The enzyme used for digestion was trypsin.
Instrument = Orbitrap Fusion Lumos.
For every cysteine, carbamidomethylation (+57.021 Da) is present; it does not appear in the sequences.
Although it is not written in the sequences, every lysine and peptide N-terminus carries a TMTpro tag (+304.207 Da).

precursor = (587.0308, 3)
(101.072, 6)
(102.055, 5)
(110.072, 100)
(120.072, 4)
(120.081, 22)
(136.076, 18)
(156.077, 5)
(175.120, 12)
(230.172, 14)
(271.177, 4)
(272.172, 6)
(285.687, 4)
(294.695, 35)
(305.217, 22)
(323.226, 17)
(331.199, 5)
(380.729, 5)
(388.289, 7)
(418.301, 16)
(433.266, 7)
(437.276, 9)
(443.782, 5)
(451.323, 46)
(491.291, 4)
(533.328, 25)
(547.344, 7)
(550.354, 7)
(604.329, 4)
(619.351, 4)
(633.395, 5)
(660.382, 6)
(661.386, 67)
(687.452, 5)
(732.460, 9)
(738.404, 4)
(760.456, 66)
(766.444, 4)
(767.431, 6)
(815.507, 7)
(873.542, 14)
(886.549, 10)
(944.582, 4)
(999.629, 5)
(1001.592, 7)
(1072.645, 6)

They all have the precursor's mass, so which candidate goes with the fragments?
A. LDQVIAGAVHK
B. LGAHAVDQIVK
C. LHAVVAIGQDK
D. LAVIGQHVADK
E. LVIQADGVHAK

LDQVIAGAVHK, listed as A. A count of matched b and y ions gives 15 for A, 2 for B, 2 for C, 2 for D and 5 for E.

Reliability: confident, 99%
Interpreted peaks:
immonium H 110.072
b3 661.386
b4 760.456
y1 451.323
y2^2 294.695
b2 533.328
cleaved tag 305.217
b1 418.301
b5 873.542
y6 886.549
a4 732.460
y5 815.507
b7 1001.592
b8 1072.645
immonium Q 101.072
y3 687.452
a3 633.395
y7 999.629
y6^2 443.782
b6 944.582